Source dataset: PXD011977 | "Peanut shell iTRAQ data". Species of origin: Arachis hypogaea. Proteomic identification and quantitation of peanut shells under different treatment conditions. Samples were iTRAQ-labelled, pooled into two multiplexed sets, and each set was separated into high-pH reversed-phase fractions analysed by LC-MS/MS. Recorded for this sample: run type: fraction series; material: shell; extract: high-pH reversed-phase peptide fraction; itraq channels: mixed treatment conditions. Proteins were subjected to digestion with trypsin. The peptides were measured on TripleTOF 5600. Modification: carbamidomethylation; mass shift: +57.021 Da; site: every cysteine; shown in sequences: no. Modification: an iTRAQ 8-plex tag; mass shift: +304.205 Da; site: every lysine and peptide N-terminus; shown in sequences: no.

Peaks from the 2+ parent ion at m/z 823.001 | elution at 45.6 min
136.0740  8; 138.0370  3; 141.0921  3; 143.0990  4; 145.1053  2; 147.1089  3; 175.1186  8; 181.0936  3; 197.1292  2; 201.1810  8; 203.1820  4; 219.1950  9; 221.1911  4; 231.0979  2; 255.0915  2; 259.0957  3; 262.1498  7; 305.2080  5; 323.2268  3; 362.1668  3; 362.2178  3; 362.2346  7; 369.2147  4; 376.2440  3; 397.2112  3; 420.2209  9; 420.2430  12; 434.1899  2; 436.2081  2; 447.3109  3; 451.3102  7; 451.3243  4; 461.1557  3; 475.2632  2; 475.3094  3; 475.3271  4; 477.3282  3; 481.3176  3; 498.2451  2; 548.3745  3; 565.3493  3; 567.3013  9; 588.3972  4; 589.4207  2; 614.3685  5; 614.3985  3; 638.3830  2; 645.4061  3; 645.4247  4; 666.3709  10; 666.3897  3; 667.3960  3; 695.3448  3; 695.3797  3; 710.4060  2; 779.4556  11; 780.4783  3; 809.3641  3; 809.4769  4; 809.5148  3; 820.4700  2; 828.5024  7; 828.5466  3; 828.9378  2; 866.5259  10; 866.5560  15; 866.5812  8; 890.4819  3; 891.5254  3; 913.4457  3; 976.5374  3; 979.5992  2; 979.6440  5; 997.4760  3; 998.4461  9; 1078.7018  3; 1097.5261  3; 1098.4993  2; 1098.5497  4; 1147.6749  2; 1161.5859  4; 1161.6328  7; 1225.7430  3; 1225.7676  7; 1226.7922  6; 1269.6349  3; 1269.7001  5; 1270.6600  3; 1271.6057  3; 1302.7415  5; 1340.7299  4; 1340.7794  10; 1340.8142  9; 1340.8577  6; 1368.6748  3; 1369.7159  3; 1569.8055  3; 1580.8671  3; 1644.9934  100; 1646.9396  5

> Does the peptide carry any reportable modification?
No, nothing to report.

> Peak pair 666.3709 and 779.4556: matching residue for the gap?
A residue mass of 113.0841, that of leucine or isoleucine (L/I), matches the observed gap of 113.0847.

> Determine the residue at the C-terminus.
Arginine, symbol R.

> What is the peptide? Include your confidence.
1. DFVIPITGPLIR | 99%

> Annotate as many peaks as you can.
1644.9934 -> p | 866.5560 -> y8 | 420.2430 -> b1 | 779.4556 -> b4 | 666.3709 -> b3 | 567.3013 -> b2 | 175.1186 -> y1 | 1225.7676 -> y11 | 979.6440 -> y9 | 1078.7018 -> y10 | 376.2440 -> y7-H2O 2+ | 481.3176 -> y4-NH3 | 638.3830 -> a3 | 1147.6749 -> b8

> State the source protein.
TOG domain-containing protein (Ahy_A06g027591, A0A445CP60), residues 2300 to 2311; it is shared, with other genes numbering 1.